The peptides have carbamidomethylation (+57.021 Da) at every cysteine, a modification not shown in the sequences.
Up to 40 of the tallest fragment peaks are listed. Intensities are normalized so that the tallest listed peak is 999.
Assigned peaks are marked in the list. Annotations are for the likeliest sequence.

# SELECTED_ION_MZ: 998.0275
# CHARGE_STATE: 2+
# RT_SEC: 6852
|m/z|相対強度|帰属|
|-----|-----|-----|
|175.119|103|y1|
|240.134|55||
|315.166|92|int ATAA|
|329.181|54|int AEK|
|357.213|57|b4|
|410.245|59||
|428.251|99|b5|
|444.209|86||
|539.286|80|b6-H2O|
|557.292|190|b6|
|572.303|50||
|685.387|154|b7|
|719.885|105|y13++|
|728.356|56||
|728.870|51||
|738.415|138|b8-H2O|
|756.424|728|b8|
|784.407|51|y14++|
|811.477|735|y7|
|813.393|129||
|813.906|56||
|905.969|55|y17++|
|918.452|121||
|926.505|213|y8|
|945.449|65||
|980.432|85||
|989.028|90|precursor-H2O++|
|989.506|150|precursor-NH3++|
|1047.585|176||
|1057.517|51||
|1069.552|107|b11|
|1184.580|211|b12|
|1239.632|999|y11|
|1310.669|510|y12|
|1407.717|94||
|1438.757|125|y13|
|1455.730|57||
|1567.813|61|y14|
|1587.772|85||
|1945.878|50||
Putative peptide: IATAAEKAPTDDPNIQALR, very high, 99%
Mods: none | Chemical formula: C85H143N25O30 | Calculated mass: 1994.0433 Da | Precursor error: -1.4 ppm | Explained intensity: 79% | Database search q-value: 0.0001 | Neutral mass: 1994.040 Da

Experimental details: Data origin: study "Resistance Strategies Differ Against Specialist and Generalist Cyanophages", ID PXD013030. Experimental condition: organism: Synechococcus; treatment: cyanophage infection. Cleaved with trypsin. The spectra come from Q Exactive, and fragmentation was by HCD.